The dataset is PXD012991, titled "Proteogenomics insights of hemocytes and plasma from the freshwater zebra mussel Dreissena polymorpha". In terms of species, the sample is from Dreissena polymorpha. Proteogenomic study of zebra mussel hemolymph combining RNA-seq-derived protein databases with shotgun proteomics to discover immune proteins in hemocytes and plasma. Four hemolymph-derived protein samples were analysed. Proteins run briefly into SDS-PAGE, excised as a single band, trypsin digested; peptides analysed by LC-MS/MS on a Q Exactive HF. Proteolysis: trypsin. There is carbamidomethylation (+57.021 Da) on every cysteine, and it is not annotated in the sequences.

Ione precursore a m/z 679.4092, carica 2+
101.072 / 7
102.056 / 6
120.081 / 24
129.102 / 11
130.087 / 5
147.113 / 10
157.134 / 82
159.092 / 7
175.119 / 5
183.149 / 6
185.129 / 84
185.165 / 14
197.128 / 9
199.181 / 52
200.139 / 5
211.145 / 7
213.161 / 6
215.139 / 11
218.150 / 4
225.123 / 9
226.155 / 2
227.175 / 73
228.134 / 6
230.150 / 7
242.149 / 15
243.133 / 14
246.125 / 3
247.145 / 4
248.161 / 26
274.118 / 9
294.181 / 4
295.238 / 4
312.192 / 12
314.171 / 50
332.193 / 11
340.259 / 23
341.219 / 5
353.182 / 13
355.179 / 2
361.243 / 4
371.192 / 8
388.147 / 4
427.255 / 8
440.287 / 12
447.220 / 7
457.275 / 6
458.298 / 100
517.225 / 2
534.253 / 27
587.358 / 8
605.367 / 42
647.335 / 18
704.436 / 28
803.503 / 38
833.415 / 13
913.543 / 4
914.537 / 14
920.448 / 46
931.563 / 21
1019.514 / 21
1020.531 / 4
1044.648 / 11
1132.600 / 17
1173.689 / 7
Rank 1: ALELQVVFPLTK
Conf.: confident
PTMs: none; Formula: C65H108N14O17; Calculated monoisotopic mass: 1356.8017 Da; Intensity explained: 66%; Backbone bonds with an ion: 10 of 11; Organism: Dreissena polymorpha; Residues whose order the peaks leave open: A1-L2
Interpreted peaks: 101.07 (immonium Q); 102.06 (immonium E); 120.08 (immonium F); 129.10 (y1-18); 130.09 (y1-17); 147.11 (y1); 157.13 (a2); 183.15 (int(PL-28)); 185.13 (b2); 197.13 (int(LT-18)); 200.14 (int(QV-28)); 211.15 (int(PL)); 215.14 (int(LT)); 225.12 (int(LE-18)); 228.13 (int(QV)); 230.15 (y2-18); 242.15 (int(LQ)); 243.13 (int(LE)); 247.15 (int(VF)); 248.16 (y2); 294.18 (int(PLT-18)); 312.19 (int(PLT)); 314.17 (b3); 341.22 (int(LQV)); 353.18 (int(ELQ-18)); 361.24 (y3); 371.19 (int(ELQ)); 427.26 (b4); 440.29 (y4-18); 457.28 (y8-18(2+)); 458.30 (y4); 605.37 (y5); 704.44 (y6); 803.50 (y7); 913.54 (y8-18); 914.54 (y8-17); 931.56 (y8); 1044.65 (y9); 1173.69 (y10)
Another precursor seems to contribute: LLLVSWISDNAK/2 at m/z 679.89, with 218.15 (y2); 227.18 (b2); 332.19 (y3); 340.26 (b3); 447.22 (y4); 534.25 (y5); 647.34 (y6); 833.42 (y7); 920.45 (y8); 1019.51 (y9); 1132.60 (y10)